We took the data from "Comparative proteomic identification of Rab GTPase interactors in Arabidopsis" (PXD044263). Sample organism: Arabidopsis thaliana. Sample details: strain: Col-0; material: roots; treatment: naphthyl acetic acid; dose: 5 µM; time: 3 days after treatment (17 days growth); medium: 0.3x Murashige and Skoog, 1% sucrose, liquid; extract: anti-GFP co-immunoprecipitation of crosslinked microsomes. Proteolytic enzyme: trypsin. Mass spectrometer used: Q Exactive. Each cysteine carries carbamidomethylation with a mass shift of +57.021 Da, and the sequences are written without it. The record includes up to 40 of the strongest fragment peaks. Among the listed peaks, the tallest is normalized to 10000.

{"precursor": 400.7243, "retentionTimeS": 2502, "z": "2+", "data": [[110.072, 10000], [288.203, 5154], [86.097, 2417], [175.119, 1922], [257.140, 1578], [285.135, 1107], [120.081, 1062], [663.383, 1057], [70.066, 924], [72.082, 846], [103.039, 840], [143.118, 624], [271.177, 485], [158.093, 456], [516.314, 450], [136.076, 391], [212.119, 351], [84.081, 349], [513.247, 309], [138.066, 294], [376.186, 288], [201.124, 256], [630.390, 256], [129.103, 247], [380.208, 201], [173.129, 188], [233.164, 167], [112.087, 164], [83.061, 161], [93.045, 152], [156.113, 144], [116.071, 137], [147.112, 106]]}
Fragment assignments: {"y1": 147.112, "y5": 516.314, "y6": 663.383, "b2": 285.135, "y1-H2O": 129.103, "a2": 257.140, "imm(V)": 72.082, "imm(K-NH3)": 84.081, "imm(H)": 110.072, "imm(F)": 120.081}
ID: HFGNVVK
Certainty: 85%
Mods: none | Theoretical neutral mass: 799.4341 Da | Error: -0.0 ppm | Precursor neutral mass: 799.434 Da